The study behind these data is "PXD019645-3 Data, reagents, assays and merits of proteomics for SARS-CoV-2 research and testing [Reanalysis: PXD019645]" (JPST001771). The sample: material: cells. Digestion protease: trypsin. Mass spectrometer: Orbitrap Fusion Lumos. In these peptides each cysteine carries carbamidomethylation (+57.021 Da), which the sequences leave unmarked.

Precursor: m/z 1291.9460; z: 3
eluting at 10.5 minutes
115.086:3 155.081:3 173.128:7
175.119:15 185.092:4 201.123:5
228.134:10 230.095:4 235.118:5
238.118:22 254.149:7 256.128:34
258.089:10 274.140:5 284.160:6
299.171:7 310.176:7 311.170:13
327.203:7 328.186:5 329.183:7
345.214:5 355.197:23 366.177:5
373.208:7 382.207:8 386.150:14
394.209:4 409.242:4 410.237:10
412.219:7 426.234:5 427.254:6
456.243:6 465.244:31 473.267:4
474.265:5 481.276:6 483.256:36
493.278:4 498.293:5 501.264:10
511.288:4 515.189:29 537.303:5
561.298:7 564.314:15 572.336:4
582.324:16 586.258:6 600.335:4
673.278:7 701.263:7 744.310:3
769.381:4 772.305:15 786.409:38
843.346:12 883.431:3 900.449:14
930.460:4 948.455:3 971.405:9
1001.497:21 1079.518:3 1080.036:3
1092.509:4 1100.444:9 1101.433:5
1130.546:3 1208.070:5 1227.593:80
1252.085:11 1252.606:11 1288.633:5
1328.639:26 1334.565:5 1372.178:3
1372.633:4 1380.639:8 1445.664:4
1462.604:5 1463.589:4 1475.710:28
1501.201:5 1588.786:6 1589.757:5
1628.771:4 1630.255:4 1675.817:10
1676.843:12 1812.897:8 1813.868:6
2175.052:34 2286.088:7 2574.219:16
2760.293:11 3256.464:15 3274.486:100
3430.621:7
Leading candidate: ATTVAGVPCQEWAAQEPHQHSIFTPETNPQSGLER
Reliability: very strong, 99%
Alternative assignments: none
Mods: only the fixed ones; Formula: C167H253N49O56S; Calculated monoisotopic mass: 3872.8176 Da; Matched intensity: 69%; Bonds covered: 21 of 34
Peak identities: {"175.12": "y1+", "474.27": "y4+", "561.30": "y5+", "786.41": "y7+", "900.45": "y8+", "1001.50": "y9+", "1130.55": "y10+", "1227.59": "y11+", "1328.64": "y12+", "1475.71": "y13+", "1588.79": "y14+", "1675.82": "y15+", "1812.90": "y16+", "2175.05": "y19+", "1252.09": "y22++", "2574.22": "y23+", "2760.29": "y24+", "1380.64": "y24++", "3274.49": "y28+", "274.14": "b3+", "373.21": "b4+", "501.26": "b6+", "600.34": "b7+", "1372.63": "b25++", "769.38": "y7-NH3+", "883.43": "y8-NH3+", "1079.52": "y19-NH3++", "2286.09": "y20-H2O+", "1208.07": "y21-NH3++", "3256.46": "y28-H2O+", "155.08": "b2-H2O+", "256.13": "b3-H2O+", "355.20": "b4-H2O+", "426.23": "b5-H2O+", "483.26": "b6-H2O+", "582.32": "b7-H2O+", "345.21": "a4+", "473.27": "a6+", "572.34": "a7+", "173.13": "internal TV-CO", "201.12": "internal TV", "228.13": "internal VAG", "230.10": "internal PC-CO", "235.12": "internal PH", "254.15": "internal GVP", "258.09": "internal PC", "327.20": "internal VAGV", "329.18": "internal TVAG", "386.15": "internal PCQ", "515.19": "internal PCQE", "772.31": "internal PCQEWA"}